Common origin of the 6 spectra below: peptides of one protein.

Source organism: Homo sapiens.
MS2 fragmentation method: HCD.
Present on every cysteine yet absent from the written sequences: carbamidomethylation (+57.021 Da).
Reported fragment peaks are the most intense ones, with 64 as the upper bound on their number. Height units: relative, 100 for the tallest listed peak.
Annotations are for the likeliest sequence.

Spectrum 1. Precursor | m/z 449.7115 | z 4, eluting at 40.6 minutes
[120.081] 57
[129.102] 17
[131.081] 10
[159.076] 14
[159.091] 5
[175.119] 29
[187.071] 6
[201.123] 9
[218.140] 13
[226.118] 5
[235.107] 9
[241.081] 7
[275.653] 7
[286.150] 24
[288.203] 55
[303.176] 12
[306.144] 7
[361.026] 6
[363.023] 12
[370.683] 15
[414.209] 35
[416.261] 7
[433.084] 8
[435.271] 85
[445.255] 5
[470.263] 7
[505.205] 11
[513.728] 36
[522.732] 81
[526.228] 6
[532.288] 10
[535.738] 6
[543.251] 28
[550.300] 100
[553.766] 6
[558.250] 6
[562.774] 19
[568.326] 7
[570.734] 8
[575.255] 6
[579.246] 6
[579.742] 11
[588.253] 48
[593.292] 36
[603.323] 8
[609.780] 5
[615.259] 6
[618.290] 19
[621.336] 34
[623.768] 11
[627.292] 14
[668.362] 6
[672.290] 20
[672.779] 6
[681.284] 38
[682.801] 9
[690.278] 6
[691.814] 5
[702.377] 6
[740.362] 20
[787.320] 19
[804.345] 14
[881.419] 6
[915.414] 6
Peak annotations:
y1 +R	175.119
y2 +L	288.203
y3 +F	435.271
y3²⁺	218.140
y4 +D	550.300
y4²⁺	275.653
y5 +A	621.336
y7 +EM	881.419
y9²⁺ +DK	562.774
y10²⁺ +E	627.292
y11²⁺ +E	691.814
b2 +RE	286.150
b3 +Q	414.209
b4 +E	543.251
b5 +E	672.290
b6 +D	787.320
b7 +K	915.414
b8²⁺ +E	522.732
b9²⁺ +M	588.253
b10²⁺ +A	623.768
b11²⁺ +D	681.284
y4-H2O	532.288
y5-H2O	603.323
y9-H2O²⁺	553.766
y10-H2O²⁺	618.290
b4-NH3	526.228
b8-H2O²⁺	513.728
b9-H2O²⁺	579.246
b9-NH3²⁺	579.742
b10-NH3²⁺	615.259
int AD-CO	159.076
int AD	187.071
imm F	120.081
Best hit: REQEEDKEMADFLR
Est. probability: 0.99

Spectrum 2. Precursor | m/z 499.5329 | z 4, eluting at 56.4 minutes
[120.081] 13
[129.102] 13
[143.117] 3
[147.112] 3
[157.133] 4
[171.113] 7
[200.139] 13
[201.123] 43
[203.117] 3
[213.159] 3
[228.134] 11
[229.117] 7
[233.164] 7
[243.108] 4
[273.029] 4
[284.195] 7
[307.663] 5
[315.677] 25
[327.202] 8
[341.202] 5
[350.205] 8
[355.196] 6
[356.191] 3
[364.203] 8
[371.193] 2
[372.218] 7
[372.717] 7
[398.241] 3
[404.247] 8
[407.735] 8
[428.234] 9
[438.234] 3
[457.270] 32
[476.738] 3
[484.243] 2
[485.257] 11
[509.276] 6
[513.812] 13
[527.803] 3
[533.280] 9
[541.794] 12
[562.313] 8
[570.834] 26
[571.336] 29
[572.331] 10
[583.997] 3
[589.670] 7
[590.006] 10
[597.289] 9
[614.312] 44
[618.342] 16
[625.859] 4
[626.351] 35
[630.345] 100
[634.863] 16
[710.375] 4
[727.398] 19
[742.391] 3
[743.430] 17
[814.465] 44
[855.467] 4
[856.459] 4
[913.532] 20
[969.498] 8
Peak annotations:
y1 +K	147.112
y3 +KE	404.247
y5 +PE	630.345
y5²⁺	315.677
y6 +I	743.430
y6²⁺	372.218
y7 +A	814.465
y7²⁺	407.735
y8 +V	913.532
y8²⁺	457.270
y9²⁺ +L	513.812
y10²⁺ +N	570.834
y11²⁺ +Q	634.863
y15³⁺	589.670
b2 +DL	229.117
b5 +KQE	614.312
b5²⁺	307.663
b6 +L	727.398
b6²⁺	364.203
b7²⁺ +Q	428.234
b8 +N	969.498
b8²⁺	485.257
b9²⁺ +L	541.794
y1-H2O	129.102
y11-H2O²⁺	625.859
y11-NH3²⁺	626.351
b5-NH3	597.289
b6-NH3	710.375
b6-H2O²⁺	355.196
b8-NH3²⁺	476.738
b9-NH3²⁺	533.280
a2	201.123
int VA-CO	143.117
int VA	171.113
int NL-CO	200.139
int LV	213.159
int NL	228.134
int QN	243.108
int LVA	284.195
int NLV	327.202
int LQN	356.191
int QEL	371.193
int NLVA	398.241
int PEKE	484.243
y10²⁺ isotope	571.336
y15³⁺ isotope	590.006
Best hit: DLKQELQNLVAIPEKEK
Est. probability: 0.99

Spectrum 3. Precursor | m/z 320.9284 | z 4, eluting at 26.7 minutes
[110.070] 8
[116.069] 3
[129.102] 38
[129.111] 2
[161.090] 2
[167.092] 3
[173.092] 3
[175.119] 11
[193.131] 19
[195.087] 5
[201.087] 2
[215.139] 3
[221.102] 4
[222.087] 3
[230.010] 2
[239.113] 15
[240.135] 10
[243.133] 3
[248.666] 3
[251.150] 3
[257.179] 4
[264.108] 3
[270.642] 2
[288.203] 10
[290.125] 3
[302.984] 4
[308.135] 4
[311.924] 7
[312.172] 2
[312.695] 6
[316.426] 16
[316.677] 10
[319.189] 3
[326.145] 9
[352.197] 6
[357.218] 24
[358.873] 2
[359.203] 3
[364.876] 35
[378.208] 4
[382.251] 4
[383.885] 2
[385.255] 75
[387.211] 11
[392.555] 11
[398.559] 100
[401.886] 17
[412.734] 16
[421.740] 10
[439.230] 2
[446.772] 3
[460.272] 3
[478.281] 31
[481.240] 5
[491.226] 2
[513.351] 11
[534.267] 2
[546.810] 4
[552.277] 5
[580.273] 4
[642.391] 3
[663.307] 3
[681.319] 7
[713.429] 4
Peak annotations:
y1 +R	175.119
y2 +L	288.203
y3 +P	385.255
y3²⁺	193.131
y4 +K	513.351
y4²⁺	257.179
y5 +E	642.391
y6 +A	713.429
y6²⁺	357.218
y7²⁺ +E	421.740
y8²⁺ +L	478.281
y8³⁺	319.189
y9²⁺ +H	546.810
y9³⁺	364.876
y10³⁺ +T	398.559
b3 +STH	326.145
b4 +L	439.230
y4-NH3²⁺	248.666
y5-H2O²⁺	312.695
y7-H2O²⁺	412.734
b3-H2O	308.135
a2	161.090
precursor-H2O⁴⁺	316.426
int EA-CO	173.092
int EA	201.087
int LE-CO	215.139
int TH-H2O	221.102
int TH	239.113
int LE	243.133
int HL	251.150
int THL	352.197
int THLE	481.240
imm H	110.070
precursor-H2O⁴⁺ isotope	316.677
Best hit: STHLEAEKPLR
Est. probability: 0.99

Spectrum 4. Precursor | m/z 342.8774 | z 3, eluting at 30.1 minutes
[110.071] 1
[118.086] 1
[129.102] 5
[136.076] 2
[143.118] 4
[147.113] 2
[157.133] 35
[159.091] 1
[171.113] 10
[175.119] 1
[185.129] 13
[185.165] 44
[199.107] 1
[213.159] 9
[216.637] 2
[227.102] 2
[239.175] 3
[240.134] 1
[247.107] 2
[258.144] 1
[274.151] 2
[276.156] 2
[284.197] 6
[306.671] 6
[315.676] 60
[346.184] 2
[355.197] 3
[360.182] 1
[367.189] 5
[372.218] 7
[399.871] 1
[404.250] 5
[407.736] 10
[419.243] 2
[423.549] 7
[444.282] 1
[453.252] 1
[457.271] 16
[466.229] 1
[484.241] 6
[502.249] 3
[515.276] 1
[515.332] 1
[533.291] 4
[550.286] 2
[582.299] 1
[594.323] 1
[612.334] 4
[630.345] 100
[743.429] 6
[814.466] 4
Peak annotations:
y1 +K	147.113
y2 +E	276.156
y3 +K	404.250
y4 +E	533.291
y5 +P	630.345
y5²⁺	315.676
y6 +I	743.429
y6²⁺	372.218
y7 +A	814.466
y7²⁺	407.736
y8²⁺ +V	457.271
b2 +LV	213.159
b3 +A	284.197
y1-H2O	129.102
y2-H2O	258.144
y5-H2O	612.334
y5-H2O²⁺	306.671
a2	185.165
int VA-CO	143.118
int AI-CO	157.133
int VA	171.113
int AI	185.129
int PE-CO	199.107
int PE	227.102
int PEK	355.197
int PEKE	484.241
Best hit: LVAIPEKEK
Est. probability: 0.99

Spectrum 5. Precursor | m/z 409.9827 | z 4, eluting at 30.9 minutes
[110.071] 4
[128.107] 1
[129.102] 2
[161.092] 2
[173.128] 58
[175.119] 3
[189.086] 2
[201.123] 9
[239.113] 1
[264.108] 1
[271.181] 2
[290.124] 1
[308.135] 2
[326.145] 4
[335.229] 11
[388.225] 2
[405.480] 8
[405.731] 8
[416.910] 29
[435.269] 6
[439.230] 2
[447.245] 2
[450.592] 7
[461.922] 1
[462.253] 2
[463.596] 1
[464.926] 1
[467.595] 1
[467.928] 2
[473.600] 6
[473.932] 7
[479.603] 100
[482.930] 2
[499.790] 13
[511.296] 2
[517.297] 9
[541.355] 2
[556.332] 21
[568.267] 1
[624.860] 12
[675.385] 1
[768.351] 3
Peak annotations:
y1 +R	175.119
y4 +PLR	541.355
y4²⁺	271.181
y5²⁺ +K	335.229
y7²⁺ +AE	435.269
y8²⁺ +E	499.790
y9²⁺ +L	556.332
y10²⁺ +H	624.860
y10³⁺	416.910
y11²⁺ +T	675.385
y11³⁺	450.592
y12³⁺ +S	479.603
y13³⁺ +L	517.297
y13⁴⁺	388.225
b2 +SL	201.123
a2	173.128
precursor-H2O⁴⁺	405.480
precursor-NH3⁴⁺	405.731
int ST-CO	161.092
int ST	189.086
int TH	239.113
int STH-H2O	308.135
int STH	326.145
int LSTH	439.230
imm H	110.071
Best hit: SLSTHLEAEKPLRR
Est. probability: 0.99

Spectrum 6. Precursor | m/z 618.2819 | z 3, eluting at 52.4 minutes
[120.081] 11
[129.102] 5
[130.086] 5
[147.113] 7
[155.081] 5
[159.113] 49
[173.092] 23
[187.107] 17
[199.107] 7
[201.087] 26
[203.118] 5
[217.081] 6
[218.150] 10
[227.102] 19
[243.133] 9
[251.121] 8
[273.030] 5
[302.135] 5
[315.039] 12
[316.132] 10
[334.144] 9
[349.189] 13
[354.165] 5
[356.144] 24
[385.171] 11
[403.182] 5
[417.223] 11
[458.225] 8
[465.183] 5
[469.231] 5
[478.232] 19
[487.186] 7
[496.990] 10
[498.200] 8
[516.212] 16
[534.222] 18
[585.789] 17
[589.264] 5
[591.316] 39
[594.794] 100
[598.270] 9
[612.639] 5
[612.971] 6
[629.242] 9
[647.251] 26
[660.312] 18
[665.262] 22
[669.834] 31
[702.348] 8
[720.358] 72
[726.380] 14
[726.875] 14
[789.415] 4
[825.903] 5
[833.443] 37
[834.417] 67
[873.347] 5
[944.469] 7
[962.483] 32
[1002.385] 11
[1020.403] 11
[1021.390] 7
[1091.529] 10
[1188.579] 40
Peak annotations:
y1 +K	147.113
y2 +A	218.150
y3 +M	349.189
y4 +E	478.232
y5 +L	591.316
y6 +E	720.358
y7 +I	833.443
y7²⁺	417.223
y8 +E	962.483
y9 +E	1091.529
y10 +P	1188.579
y10²⁺	594.794
y11²⁺ +M	660.312
b2 +AE	201.087
b3 +T	302.135
b4 +T	403.182
b5 +M	534.222
b6 +M	665.262
b9 +PEE	1020.403
y1-H2O	129.102
y1-NH3	130.086
y6-H2O	702.348
y8-H2O	944.469
y10-H2O²⁺	585.789
b4-H2O	385.171
b5-H2O	516.212
b6-H2O	647.251
b8-H2O	873.347
b9-H2O	1002.385
a2	173.092
int PE-CO	199.107
int PE	227.102
int EI	243.133
int TTM-H2O	316.132
int TTM	334.144
int PEE	356.144
int TTMM	465.183
int PEEI	469.231
int MPEE	487.186
int PEEIE	598.270
Best hit: AETTMMPEEIELEMAK
Est. probability: 0.99

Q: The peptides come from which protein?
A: bMERB domain-containing protein 1 (BMERB1, Q96MC5).

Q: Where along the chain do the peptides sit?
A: SLSTHLEAEKPLRR (6-19), STHLEAEKPLR (8-18), AETTMMPEEIELEMAK (44-59), DLKQELQNLVAIPEKEK (89-105), LVAIPEKEK (97-105), REQEEDKEMADFLR (140-153).

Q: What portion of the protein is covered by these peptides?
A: A total of 61 of 204 residues (30%).